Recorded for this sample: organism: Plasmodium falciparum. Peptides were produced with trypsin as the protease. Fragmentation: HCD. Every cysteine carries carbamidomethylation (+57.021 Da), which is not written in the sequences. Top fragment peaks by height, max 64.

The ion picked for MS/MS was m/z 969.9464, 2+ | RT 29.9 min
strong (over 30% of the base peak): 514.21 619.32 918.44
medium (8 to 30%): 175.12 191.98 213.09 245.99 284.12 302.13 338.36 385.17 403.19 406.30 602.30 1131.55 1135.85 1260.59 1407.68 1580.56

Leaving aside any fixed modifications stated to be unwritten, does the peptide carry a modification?
Yes, it has acetylation on the N-terminus.

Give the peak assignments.
619.32 -> y5, 918.44 -> y8, 514.21 -> b5-H2O, 385.17 -> b4-H2O, 284.12 -> b3-H2O, 1407.68 -> y12, 1260.59 -> y11, 213.09 -> b2-H2O, 1131.55 -> y10, 302.13 -> b3, 602.30 -> y5-NH3, 175.12 -> y1, 403.19 -> b4

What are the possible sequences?
  [+42.0106]-TSATEFENVGNQPPYSR [99%]

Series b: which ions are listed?
b3 and b4.

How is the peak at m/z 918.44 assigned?
m/z 918.44 is identified as y8, representing the last 8 residues (GNQPPYSR), charge 1+.

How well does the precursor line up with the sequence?
The error is +1.4 ppm, given a calculated m/z of 969.9450.

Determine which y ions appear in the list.
y1, y5, y8, y10, y11 and y12.